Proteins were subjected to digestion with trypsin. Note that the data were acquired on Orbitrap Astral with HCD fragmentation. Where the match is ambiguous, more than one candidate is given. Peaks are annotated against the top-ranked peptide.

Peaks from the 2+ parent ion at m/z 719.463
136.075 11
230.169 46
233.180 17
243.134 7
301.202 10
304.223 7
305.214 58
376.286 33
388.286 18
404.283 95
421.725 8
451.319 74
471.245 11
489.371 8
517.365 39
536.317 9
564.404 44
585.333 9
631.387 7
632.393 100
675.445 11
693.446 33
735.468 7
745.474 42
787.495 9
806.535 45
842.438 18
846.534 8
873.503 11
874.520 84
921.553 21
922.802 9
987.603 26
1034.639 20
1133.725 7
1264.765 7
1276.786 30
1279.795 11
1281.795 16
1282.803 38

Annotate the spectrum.
451.319 y1+ +K(+304.21), 564.404 y2+ +L, 693.446 y3+ +E, 806.535 y4+ +L, 921.553 y5+ +D, 1034.639 y6+ +L, 404.283 b1+ +(+304.21)-V, 517.365 b2+ +L, 632.393 b3+ +D, 745.474 b4+ +L, 874.520 b5+ +E, 987.603 b6+ +L, 376.286 a1+, 489.371 a2+, 243.134 internal-LE, 471.245 internal-LDLE, 305.214 cleaved tag

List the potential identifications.
(+304.21)-VLDLELK(+304.21) (confident, 99%)